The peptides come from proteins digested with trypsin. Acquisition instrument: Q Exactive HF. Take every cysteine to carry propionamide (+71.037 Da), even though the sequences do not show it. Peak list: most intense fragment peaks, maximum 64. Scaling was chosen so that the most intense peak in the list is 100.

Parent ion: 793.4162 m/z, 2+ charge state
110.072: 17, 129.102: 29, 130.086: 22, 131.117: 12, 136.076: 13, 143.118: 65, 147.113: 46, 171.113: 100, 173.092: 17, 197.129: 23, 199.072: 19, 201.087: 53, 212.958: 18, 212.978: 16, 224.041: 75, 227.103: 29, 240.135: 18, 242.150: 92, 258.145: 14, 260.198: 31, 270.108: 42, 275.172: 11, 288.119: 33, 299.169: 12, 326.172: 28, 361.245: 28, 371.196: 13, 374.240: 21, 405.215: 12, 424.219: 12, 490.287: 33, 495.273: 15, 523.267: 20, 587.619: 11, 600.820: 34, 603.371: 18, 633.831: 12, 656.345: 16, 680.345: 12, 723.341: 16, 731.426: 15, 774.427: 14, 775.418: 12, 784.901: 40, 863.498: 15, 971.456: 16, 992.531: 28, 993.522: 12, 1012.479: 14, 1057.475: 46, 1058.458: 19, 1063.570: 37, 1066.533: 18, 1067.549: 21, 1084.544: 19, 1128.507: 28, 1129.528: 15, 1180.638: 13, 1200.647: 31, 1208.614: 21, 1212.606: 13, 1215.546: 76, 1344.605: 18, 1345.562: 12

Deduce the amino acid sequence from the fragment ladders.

The uncharged mass of the precursor at m/z 793.4162 (2+) is 1584.818 Da.

y series, read from the C-terminus, beginning at water plus a proton (19.018):
y1 147.113: +128.095 = K
y2 260.198: +113.085 = L/I
y3 374.240: +114.042 = N
y? 863.498: +489.258 = a gap, not read here
y? 992.531: +129.033 = E
y? 1063.570: +71.039 = A
y? 1200.647: +137.077 = H
From the final y ion to the whole peptide (MH+): 385.18 = a gap, not read here

Reading from the N-terminal end, the b series starts at a proton (1.007):
b? 258.145: +257.138 = maybe E + K, or R + T; order not shown
b? 523.267: +265.122 = maybe H + Q; order not shown
b? 723.341: +200.074 = maybe A + E; order not shown
b? 971.456: +248.115 = maybe F + T; order not shown
b? 1084.544: +113.088 = L/I
b? 1212.606: +128.062 = Q
Interval from the last b ion to the full peptide (MH+ less H2O): 355.21 = a gap, not read here

Given the precursor mass, the b ion at 258.145 and the y ion at 1200.647 break bonds that are 128.04 apart: Q

Reading, N- to C-terminus: [257.138]QHAE[248.115]LQNLK (unresolved stretches are given as masses). L stands for leucine or isoleucine, which have the same mass.

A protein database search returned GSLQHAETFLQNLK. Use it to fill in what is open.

257.138 Da is GSL, whose residues add up to 257.138.
248.115 Da is TF, whose residues add up to 248.116.
Peptide mass: 1584.826 Da (calculated).

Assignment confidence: 90%
Peak assignments: 110.072 (H immonium), 129.102 (y1-H2O), 130.086 (y1-NH3), 147.113 (y1), 240.135 (b3-H2O), 258.145 (b3), 260.198 (y2), 374.240 (y3), 523.267 (b5), 600.820 (y10++), 656.345 (y11-NH3++), 723.341 (b7), 784.901 (parent-NH3++), 863.498 (y7), 971.456 (b9), 992.531 (y8), 1063.570 (y9), 1066.533 (b10-H2O), 1084.544 (b10), 1200.647 (y10), 1212.606 (b11)